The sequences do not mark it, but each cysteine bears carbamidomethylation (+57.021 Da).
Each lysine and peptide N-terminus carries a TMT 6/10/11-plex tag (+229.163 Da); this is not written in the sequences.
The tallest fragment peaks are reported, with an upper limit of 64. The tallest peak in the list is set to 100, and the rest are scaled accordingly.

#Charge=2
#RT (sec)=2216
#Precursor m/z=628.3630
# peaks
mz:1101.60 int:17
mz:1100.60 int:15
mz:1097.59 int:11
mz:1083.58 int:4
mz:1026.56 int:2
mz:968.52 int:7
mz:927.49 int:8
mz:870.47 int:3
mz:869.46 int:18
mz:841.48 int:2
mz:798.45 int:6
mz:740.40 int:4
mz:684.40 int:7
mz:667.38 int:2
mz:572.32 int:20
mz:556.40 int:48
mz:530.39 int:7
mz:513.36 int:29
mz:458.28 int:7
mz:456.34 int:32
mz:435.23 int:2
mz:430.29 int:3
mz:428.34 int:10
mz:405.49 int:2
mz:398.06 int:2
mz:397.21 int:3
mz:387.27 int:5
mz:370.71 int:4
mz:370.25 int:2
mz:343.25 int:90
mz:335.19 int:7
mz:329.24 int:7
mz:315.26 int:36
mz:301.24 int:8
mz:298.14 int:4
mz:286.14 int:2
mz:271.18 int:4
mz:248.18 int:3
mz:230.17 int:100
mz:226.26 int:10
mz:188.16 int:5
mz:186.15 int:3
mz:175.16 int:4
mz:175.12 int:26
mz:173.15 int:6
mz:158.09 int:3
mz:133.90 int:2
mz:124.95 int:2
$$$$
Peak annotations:
230.17 → whole tag
175.12 → y_1
572.32 → b_3
869.46 → b_6
927.49 → y_8
301.24 → a_1
684.40 → y_6
968.52 → b_7
458.28 → b_2
329.24 → b_1
798.45 → y_7
387.27 → y_3
298.14 → internal PAE
271.18 → y_2-NH3
740.40 → b_5
397.21 → internal PAEV
430.29 → a_2
158.09 → y_1-NH3
370.25 → y_3-NH3
667.38 → y_6-NH3
Top candidate: VENPAEVIR (0.99)
Formula: C52[13C]4H95N14[15N]O17
Mass error: -1.6 ppm
Bonds covered: 7 of 8
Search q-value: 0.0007
Observed mass: 1254.711 Da
Order not shown by the fragments: P4-A5

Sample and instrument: Taxon: Homo sapiens. Experimental condition: strain: SaOS-2; material: osteosarcoma cells; tmt mix: MST4 overexpression and empty vector control, three replicates each. Proteolytic enzyme: trypsin. Fragmentation by HCD; spectra measured on Orbitrap Fusion.